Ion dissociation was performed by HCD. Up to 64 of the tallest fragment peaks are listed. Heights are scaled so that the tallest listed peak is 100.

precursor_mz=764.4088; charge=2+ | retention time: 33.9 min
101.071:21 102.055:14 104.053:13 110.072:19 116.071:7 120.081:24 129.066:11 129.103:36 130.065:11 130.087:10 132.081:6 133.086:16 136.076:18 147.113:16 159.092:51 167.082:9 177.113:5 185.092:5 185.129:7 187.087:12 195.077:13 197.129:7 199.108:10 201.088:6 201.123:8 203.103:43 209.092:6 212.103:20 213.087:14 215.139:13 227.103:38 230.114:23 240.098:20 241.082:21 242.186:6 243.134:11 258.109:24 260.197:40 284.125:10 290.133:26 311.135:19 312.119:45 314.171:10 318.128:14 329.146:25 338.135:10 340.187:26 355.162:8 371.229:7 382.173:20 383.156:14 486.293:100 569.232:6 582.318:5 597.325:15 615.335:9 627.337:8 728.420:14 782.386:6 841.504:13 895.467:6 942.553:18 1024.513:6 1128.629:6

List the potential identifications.
QEAAWTLLEPELK
Match confidence: 0.99

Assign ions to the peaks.
a1 101.071, imm. E 102.055, y1-H2O 129.103, y1-NH3 130.087, y1 147.113, imm. W 159.092, internal TL-H2O 197.129, internal EP-CO 199.108, internal EA 201.088, internal EP-H2O 209.092, internal TL 215.139, internal EP 227.103, a2 230.114, b2-H2O 240.098, b2-NH3 241.082, y2-H2O 242.186, internal LE 243.134, b2 258.109, y2 260.197, b3-H2O 311.135, b3-NH3 312.119, b3 329.146, internal LEP 340.187, y3-H2O 371.229, b4-H2O 382.173, b4-NH3 383.156, y4 486.293, b5-NH3 569.232, y5-H2O 597.325, y5 615.335, y11-NH3^2+ 627.337, y6 728.420, b7-H2O 782.386, y7 841.504, b8-H2O 895.467, y8 942.553, b9-H2O 1024.513, y9 1128.629

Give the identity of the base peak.
At m/z 486.293: y4, corresponding to the last 4 residues (PELK), charge 1+.

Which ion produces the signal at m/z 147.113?
For m/z 147.113, the assignment is y1: the last residue (K), charge 1+.

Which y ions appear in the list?
y1, y2, y4, y5, y6, y7, y8 and y9.